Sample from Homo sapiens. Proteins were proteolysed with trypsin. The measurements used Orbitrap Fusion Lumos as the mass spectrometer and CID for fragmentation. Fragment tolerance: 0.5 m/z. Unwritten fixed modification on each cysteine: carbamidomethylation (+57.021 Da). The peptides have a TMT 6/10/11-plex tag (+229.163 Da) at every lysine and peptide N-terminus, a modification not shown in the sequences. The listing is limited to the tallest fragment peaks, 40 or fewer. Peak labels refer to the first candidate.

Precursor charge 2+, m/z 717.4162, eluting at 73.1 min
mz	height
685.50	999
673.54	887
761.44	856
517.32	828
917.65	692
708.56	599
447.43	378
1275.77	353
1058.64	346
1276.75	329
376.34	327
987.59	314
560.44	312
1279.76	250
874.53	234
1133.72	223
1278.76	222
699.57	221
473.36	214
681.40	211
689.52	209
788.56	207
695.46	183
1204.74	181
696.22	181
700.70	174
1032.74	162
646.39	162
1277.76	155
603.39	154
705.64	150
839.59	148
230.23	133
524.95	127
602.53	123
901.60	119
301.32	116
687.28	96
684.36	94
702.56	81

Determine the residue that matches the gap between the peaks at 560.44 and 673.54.
The peaks are 113.10 apart, matching leucine or isoleucine (L/I) with residue mass 113.08.

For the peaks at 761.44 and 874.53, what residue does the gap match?
The gap is 113.09, which matches leucine or isoleucine (L/I), residue mass 113.08.

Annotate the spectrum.
376.34 -> y1, 447.43 -> y2, 560.44 -> y3, 673.54 -> y4, 788.56 -> y5, 917.65 -> y6, 1032.74 -> y7, 1133.72 -> y8, 301.32 -> b1, 517.32 -> b3, 646.39 -> b4, 761.44 -> b5, 874.53 -> b6, 987.59 -> b7, 1058.64 -> b8, 708.56 -> precursor-H2O^2+

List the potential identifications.
ATDEDILAK (prob. 99%)

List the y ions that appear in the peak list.
y1, y2, y3, y4, y5, y6, y7 and y8.

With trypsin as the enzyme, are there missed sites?
None.